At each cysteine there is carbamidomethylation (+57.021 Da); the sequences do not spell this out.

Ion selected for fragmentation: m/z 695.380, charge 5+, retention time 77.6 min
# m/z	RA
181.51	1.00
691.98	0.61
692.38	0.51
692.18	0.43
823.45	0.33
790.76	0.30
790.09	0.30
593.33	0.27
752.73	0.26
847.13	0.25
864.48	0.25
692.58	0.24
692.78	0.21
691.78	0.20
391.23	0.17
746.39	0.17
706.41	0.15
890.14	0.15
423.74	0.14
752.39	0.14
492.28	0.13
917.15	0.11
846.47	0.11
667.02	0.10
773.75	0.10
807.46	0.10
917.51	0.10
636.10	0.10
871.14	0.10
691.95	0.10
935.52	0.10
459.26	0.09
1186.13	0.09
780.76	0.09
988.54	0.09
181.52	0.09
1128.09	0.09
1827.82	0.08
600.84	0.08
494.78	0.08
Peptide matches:
- FREIADKVGALLMVDMAHISGLVAAGTLTTPFK: fairly high
Chemical formula: C157H258N40O44S2; Calculated mass: 3471.8622 Da; Intensity explained: 58%; Backbone bonds with an ion: 10 of 32; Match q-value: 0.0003; Protein match: Serine hydroxymethyltransferase (CHLRE_06g293950v5, A0A2K3DQH9); Neutral mass: 3471.864 Da; Order not shown by the fragments: F1-L11, L12-G21, V23-A24, P31-K33
Peak assignments: 391.23 = y3 | 423.74 = y8-H2O++ | 459.26 = y9-H2O++ | 492.28 = y4 | 494.78 = y10-H2O++ | 593.33 = y5 | 600.84 = b11++ | 691.78 = prec-H2O^5 | 691.98 = prec-NH3^5 | 692.18 = prec-NH3^5 isotope | 692.38 = prec-NH3^5 2nd isotope | 692.58 = prec-NH3^5 3rd isotope | 706.41 = y6 | 752.39 = b21+++ | 752.73 = b21+++ isotope | 790.09 = b22+++ | 807.46 = y7 | 846.47 = y8-H2O | 864.48 = y8 | 917.51 = y9-H2O | 935.52 = y9 | 988.54 = y10-H2O | 1128.09 = b21++

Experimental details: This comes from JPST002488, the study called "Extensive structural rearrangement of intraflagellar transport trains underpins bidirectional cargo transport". The sample was obtained from Chlamydomonas reinhardtii. Experimental condition: strain: CC-4422 (dhc1b-3, mt+); genotype: dhc1b-3 temperature-sensitive dynein-2 heavy chain mutant; material: cilia; treatment: 34 °C for 10 hours, in situ DSSO cross-linking; medium: Tris-acetate-phosphate (TAP); extract: DSSO cross-linked peptides, size exclusion chromatography fraction; fraction: SEC B2. The proteins underwent trypsin digestion. Measured on Orbitrap Eclipse.